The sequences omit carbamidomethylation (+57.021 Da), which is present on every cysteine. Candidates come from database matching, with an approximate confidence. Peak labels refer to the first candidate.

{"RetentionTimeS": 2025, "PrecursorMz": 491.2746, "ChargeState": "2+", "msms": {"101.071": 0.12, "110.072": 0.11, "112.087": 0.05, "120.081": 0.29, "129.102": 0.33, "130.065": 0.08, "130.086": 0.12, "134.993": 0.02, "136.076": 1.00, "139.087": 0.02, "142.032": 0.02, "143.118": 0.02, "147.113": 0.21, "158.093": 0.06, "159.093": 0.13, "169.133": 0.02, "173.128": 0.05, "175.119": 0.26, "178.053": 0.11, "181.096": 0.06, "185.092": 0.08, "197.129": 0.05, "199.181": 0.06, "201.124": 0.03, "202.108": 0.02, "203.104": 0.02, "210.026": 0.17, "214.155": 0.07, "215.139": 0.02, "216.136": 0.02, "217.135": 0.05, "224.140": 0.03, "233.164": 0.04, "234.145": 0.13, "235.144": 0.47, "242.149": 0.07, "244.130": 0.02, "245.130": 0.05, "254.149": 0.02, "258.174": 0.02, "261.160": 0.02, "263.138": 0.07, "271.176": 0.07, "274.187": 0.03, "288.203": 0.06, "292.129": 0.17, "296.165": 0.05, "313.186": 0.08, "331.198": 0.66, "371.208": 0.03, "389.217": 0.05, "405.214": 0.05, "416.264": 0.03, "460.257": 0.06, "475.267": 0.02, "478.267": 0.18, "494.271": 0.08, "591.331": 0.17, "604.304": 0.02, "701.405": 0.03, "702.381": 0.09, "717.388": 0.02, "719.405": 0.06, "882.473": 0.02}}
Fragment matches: 101.071 [immonium Q], 120.081 [immonium F], 129.102 [y1-H2O], 130.086 [y1-NH3], 136.076 [immonium Y], 147.113 [y1], 185.092 [internal PS], 214.155 [internal QL-CO], 216.136 [y2-H2O], 233.164 [internal LF-CO], 234.145 [y2], 235.144 [a2], 242.149 [internal QL], 245.130 [b2-H2O], 261.160 [internal LF], 263.138 [b2], 292.129 [internal YQ], 313.186 [y3-H2O], 331.198 [y3], 389.217 [internal QLF], 405.214 [internal YQL], 460.257 [y4-H2O], 478.267 [y4], 701.405 [y6-H2O], 702.381 [y6-NH3], 719.405 [y6], 882.473 [y7]
Top candidate: VYQLFPSK - 0.99
Formula: C48H72N10O12
Calculated monoisotopic mass: 980.5331 Da
Precursor error: +1.6 ppm
Source protein: Cation channel sperm-associated auxiliary subunit gamma (CATSPERG, Q6ZRH7)
Location: 547-554
Species: Homo sapiens
Order not shown by the fragments: Q3-L4

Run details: The sample was taken from Homo sapiens. The sample: material: ejaculated spermatozoa. The protease here was trypsin. For these spectra the fragmentation method was HCD.